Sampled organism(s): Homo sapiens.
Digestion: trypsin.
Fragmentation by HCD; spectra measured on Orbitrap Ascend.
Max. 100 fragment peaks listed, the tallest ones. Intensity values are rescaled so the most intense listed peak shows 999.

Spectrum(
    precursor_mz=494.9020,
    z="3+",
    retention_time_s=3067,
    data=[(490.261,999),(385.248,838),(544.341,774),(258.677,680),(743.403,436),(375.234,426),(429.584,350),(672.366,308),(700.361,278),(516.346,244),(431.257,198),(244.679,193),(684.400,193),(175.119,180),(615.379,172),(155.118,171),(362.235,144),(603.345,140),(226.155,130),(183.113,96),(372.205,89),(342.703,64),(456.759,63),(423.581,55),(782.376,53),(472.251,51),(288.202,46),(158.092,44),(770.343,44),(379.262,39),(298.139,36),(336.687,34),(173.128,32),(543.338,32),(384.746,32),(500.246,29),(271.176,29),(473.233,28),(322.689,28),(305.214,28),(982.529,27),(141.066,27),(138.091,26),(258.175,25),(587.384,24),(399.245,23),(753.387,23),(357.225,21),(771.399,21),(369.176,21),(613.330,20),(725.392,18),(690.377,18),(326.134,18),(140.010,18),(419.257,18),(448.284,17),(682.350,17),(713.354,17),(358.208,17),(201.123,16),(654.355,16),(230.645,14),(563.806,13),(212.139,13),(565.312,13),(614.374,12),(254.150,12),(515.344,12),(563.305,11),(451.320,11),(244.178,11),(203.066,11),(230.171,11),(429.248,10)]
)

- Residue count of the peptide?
  Number of residues: 10.

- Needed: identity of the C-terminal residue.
  Arginine, R.

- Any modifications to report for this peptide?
  Yes, it has a TMTpro tag on the N-terminus, phosphorylation on S2 and phosphorylation on S5.

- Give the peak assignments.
  175.119 y(1)+ +R, 288.202 y(2)+ +L, 375.234 y(3)+ +S, 490.261 y(4)+ +D, 603.345 y(5)+ +L, 770.343 y(6)+ +S[Phospho], 362.235 b(1)+ +[TMTpro]-G, 713.354 b(4)+ +S[Phospho]LA, 158.092 y(1)-NH3+, 271.176 y(2)-NH3+, 357.225 y(3)-H2O+, 358.208 y(3)-NH3+, 472.251 y(4)-H2O+, 473.233 y(4)-NH3+, 672.366 y(6)-H3PO4+, 336.687 y(6)-H3PO4++, 743.403 y(7)-H3PO4+, 372.205 y(7)-H3PO4++, 431.257 b(2)-H3PO4+, 544.341 b(3)-H3PO4+, 615.379 b(4)-H3PO4+, 782.376 b(5)-H3PO4+, 173.128 internal SL-CO, 183.113 internal SL-H2O, 201.123 internal SL, 203.066 internal DS, 305.214 cleaved tag

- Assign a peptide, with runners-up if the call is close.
  [TMTpro]-GS[Phospho]LAS[Phospho]LDSLR
ID confidence: 0.99

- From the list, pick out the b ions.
  b1 and b4.